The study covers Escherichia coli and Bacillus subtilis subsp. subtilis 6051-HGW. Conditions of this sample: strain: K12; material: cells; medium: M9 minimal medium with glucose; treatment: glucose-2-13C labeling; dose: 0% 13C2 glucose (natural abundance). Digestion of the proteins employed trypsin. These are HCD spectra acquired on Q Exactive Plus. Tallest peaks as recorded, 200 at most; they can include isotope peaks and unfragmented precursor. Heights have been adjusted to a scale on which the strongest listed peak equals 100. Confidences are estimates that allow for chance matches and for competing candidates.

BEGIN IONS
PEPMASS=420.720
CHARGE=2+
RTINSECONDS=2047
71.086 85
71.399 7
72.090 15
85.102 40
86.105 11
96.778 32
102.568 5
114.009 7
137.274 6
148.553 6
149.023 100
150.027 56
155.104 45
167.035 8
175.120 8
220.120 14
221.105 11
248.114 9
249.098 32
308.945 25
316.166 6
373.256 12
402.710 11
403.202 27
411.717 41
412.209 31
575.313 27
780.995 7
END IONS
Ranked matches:
1. QHSDVVR (confidence 95%)
Mods: none; Monoisotopic mass: 839.4250 Da; Bonds covered: 3 of 6; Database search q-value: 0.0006
Fragment ions: 411.717 = parent-18^2+ | 249.098 = b2-17 | 412.209 = parent-17^2+ | 575.313 = y5 | 373.256 = y3 | 248.114 = b2-18 | 175.120 = y1